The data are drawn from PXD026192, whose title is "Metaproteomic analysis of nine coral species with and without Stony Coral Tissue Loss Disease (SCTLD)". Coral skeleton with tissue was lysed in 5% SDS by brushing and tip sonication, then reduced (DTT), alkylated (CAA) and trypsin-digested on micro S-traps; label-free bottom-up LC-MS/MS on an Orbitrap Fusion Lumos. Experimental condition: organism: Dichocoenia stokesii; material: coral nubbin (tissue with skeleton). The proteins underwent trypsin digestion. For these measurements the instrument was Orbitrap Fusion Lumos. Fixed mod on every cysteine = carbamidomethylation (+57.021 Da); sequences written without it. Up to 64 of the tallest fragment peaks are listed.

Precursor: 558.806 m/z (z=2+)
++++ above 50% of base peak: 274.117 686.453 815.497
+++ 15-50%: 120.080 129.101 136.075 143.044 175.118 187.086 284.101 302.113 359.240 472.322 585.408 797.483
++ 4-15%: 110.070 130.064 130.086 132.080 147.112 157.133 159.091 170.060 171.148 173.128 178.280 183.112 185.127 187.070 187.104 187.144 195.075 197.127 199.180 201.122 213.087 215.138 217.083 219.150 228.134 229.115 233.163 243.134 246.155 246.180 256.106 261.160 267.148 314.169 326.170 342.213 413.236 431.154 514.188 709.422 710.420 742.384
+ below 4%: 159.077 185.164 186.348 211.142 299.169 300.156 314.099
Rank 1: DWETILLAR (confidence 50%); else DWETLLLAR (confidence 50%)
The I/L forms fit the peaks equally well.
Measured neutral mass: 1115.597 Da
Peaks accounted for under the best match: 175.118 y1, 246.155 y2, 359.240 y3, 472.322 y4, 585.408 y5, 686.453 y6, 815.497 y7, 302.113 b2, 431.154 b3, 342.213 y3-NH3, 797.483 y7-H2O, 284.101 b2-H2O, 514.188 b4-H2O, 274.117 a2, 157.133 int(LA-CO), 185.127 int(LA), 187.144 int(TI-CO), 197.127 int(TI-H2O), 215.138 int(TI), 159.091 W immonium